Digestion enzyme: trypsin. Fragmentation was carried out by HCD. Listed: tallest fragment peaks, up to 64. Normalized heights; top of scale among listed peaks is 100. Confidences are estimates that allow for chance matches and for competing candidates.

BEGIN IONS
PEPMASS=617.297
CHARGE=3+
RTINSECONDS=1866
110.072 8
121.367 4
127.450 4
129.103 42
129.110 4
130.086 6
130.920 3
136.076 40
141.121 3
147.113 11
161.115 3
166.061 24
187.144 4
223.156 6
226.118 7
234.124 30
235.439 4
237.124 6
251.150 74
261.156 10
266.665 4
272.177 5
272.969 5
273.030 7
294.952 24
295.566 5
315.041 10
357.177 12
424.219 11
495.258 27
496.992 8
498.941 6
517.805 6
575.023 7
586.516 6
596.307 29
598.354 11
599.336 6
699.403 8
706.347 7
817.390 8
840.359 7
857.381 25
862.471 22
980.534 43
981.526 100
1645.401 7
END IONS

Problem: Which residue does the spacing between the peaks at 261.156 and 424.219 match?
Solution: The step is 163.063; tyrosine (Y) has residue mass 163.063 and matches it.

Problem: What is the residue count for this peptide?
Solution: 16 residues in total.

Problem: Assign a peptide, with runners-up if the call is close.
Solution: LKGAEVTYMNM[+15.9949]TAYNK (confidence 98%)

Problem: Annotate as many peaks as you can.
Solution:
mz,ion
129.103,y1-H2O
130.086,y1-NH3
136.076,Y immonium
147.113,y1
261.156,y2
357.177,GAEV internal
424.219,y3
495.258,y4
596.307,y5
598.354,b6
699.403,b7
840.359,y7-NH3
857.381,y7
862.471,b8

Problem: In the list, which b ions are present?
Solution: b6, b7 and b8.

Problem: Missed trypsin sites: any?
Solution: 1 altogether: after K2.

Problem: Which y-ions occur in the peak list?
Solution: y1, y2, y3, y4, y5 and y7.

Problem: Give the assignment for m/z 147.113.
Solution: That peak, m/z 147.113, is y1: the last residue (K), charge 1+.